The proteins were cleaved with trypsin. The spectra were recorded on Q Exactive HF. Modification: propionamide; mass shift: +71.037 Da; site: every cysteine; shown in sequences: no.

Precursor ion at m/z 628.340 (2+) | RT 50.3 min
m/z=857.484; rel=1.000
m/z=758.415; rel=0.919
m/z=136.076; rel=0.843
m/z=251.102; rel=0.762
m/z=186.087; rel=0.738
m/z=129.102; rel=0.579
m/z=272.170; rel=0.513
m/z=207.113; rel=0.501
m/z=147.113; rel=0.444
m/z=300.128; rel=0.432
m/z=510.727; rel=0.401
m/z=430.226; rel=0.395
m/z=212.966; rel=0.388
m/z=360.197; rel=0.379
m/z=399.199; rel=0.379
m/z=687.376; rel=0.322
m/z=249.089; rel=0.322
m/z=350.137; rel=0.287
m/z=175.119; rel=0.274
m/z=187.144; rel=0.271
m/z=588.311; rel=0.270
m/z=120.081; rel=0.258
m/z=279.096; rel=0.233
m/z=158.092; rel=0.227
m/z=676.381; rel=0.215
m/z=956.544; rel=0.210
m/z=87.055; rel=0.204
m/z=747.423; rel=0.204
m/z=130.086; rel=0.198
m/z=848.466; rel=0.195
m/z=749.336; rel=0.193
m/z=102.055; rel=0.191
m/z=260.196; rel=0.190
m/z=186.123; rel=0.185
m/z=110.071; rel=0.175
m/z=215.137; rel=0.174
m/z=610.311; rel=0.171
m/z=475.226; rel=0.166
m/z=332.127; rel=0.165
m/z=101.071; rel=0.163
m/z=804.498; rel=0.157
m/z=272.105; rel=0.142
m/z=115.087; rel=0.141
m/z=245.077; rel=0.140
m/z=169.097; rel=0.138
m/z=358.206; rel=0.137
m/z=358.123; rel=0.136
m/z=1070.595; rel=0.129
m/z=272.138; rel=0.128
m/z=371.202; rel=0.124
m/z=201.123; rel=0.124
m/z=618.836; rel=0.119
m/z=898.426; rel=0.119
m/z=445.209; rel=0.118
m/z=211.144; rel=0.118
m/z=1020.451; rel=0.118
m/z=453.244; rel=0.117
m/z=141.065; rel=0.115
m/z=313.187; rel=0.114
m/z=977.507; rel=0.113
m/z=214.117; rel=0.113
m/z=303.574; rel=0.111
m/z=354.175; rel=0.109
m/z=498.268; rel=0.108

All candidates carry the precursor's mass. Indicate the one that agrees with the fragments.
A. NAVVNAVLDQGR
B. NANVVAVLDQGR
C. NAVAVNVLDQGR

Chosen: B (NANVVAVLDQGR). How many b and y ions does each candidate match? 9 for A, 13 for B and 7 for C.

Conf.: secure
Marked peaks:
y8 857.48
y7 758.42
b2 186.09
b3 300.13
y3 360.20
b4 399.20
y6 687.38
y1 175.12
y5 588.31
a2 158.09
y9 956.54
a1 87.06
y4 475.23
immonium Q 101.07
y10 1070.60
a3 272.14
y7-17^2 371.20
int(NVV) 313.19
b5 498.27